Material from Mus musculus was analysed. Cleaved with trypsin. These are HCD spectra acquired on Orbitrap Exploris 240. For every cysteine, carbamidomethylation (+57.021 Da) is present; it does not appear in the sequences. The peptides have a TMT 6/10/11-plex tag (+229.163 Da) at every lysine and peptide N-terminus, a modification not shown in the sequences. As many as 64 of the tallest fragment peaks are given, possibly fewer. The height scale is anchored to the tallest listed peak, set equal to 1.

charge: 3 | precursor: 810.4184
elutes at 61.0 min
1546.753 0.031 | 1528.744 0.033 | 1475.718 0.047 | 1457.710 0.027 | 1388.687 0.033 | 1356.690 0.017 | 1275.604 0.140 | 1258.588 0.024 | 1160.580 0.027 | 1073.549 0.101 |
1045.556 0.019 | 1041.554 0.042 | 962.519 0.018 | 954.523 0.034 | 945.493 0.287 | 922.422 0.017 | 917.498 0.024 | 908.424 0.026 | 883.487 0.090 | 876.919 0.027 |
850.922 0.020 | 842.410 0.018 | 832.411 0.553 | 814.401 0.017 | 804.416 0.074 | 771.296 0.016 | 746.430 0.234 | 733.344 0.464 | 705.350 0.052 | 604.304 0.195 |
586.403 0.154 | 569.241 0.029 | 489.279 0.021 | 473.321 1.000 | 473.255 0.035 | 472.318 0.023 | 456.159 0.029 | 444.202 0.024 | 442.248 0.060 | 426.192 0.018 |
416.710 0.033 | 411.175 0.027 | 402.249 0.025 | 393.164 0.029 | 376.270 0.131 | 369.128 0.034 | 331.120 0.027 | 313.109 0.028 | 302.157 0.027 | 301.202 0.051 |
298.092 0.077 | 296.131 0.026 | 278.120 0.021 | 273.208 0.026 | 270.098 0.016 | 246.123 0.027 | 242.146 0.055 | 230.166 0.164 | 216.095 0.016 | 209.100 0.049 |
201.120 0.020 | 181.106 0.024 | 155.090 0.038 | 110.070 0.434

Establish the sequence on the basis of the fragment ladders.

The precursor at m/z 810.4184 with charge 3+ has a neutral mass of 2428.233 Da.

The y-ion series, read from the C-terminus, with a start of 19.018 (water plus a proton):
y1 376.270: +357.252 = K(+229.16)
y2 473.321: +97.051 = P
y3 586.403: +113.082 = L/I
y4 746.430: +160.027 = C(+57.02)
y5 883.487: +137.057 = H
y6 954.523: +71.036 = A
y7 1041.554: +87.031 = S
y ion 1356.690: +315.136 = a gap that may be E + W (this step gives no order)
From: last y ion; to: whole peptide (MH+); difference: 1072.55 = a stretch of undetermined residues

From the N-terminus, the b series, with one proton (1.007) as its origin:
b1 301.202: +300.195 = A with the terminal +229.16
b2 402.249: +101.047 = T
b3 489.279: +87.030 = S
b4 604.304: +115.025 = D
b5 733.344: +129.040 = E
b6 832.411: +99.067 = V
b7 945.493: +113.082 = L/I
b8 1073.549: +128.056 = Q
b9 1160.580: +87.031 = S
b10 1275.604: +115.024 = D
b11 1388.687: +113.083 = L/I
b12 1475.718: +87.031 = S
b13 1546.753: +71.035 = A

Peptide match ATSDEVLQSDLSAHCIPK; calc. mass 2428.267 Da. The mass differences alone cannot distinguish L from I.

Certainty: 99%
Peak annotations:
- 110.070: immonium H
- 181.106: AH-CO internal
- 201.120: LS internal
- 209.100: AH internal
- 216.095: QS internal
- 230.166: intact tag
- 242.146: LQ internal
- 270.098: HC-CO internal
- 273.208: a1
- 278.120: SAH-H2O internal
- 296.131: SAH internal
- 298.092: HC internal
- 301.202: b1
- 313.109: QSD-H2O internal
- 331.120: QSD internal
- 369.128: AHC internal
- 376.270: y1
- 402.249: b2
- 411.175: HCI internal
- 442.248: y5 2+
- 444.202: LQSD internal
- 456.159: SAHC internal
- 473.321: y2
- 489.279: b3
- 586.403: y3
- 604.304: b4
- 705.350: a5
- 733.344: b5
- 746.430: y4
- 804.416: prec-H2O 3+
- 814.401: b6-H2O
- 832.411: b6
- 842.410: b14 2+
- 883.487: y5
- 917.498: a7
- 922.422: b15 2+
- 945.493: b7
- 954.523: y6
- 1041.554: y7
- 1045.556: a8
- 1073.549: b8
- 1160.580: b9
- 1258.588: b10-NH3
- 1275.604: b10
- 1356.690: y10
- 1388.687: b11
- 1457.710: b12-H2O
- 1475.718: b12
- 1528.744: b13-H2O
- 1546.753: b13